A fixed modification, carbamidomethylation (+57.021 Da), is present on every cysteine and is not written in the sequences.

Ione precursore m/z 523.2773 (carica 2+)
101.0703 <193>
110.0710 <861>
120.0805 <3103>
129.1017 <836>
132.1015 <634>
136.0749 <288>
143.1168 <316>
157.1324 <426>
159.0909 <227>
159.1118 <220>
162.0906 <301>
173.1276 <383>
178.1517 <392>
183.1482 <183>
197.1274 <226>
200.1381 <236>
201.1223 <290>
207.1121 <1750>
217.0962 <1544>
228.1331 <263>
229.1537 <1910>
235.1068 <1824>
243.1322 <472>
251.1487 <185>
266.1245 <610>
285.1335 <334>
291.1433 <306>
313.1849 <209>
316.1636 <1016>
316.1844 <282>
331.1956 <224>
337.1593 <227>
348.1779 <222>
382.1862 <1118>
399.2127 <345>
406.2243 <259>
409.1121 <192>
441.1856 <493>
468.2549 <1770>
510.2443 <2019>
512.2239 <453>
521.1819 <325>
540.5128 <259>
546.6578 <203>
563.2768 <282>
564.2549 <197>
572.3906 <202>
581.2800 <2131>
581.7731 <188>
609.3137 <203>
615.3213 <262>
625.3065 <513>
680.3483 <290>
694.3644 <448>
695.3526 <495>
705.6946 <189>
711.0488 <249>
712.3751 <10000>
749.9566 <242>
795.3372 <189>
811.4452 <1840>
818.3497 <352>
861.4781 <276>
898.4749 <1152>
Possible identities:
#1 FSVPFHQAL (prob. 0.99)
Mods: none | Chemical formula: C51H72N12O12 | Calculated mass: 1044.5393 Da | Bond coverage: 7 of 8 | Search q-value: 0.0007 | Protein match: Damage-control phosphatase ARMT1 (ARMT1, Q9H993) | Observed mass: 1044.540 Da | Residues the ladder does not order: Q7-A8
Explained peaks: 101.0703 -> imm. Q | 110.0710 -> imm. H | 120.0805 -> imm. F | 132.1015 -> y1 | 197.1274 -> internal VP | 207.1121 -> a2 | 217.0962 -> b2-H2O | 235.1068 -> b2 | 266.1245 -> internal HQ | 285.1335 -> internal FH | 313.1849 -> y3-H2O | 316.1636 -> b3-H2O | 331.1956 -> y3 | 337.1593 -> internal HQA | 348.1779 -> y6-NH3++ | 382.1862 -> internal PFH | 406.2243 -> y7++ | 468.2549 -> y4 | 510.2443 -> internal PFHQ | 581.2800 -> internal PFHQA | 615.3213 -> y5 | 695.3526 -> y6-NH3 | 712.3751 -> y6 | 811.4452 -> y7 | 898.4749 -> y8

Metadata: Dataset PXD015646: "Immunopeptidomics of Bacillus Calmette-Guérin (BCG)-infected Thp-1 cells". The sample: organism: Homo sapiens infected with Mycobacterium bovis BCG; strain: THP-1; material: macrophage-like cells (PMA-differentiated); treatment: infection with BCG-GFP; extract: HLA class I-bound peptides (W6/32 immunoprecipitation); fraction: pooled odd HPLC fractions. No protease step here; the peptides were measured undigested. Analysis was carried out on Orbitrap Fusion Lumos.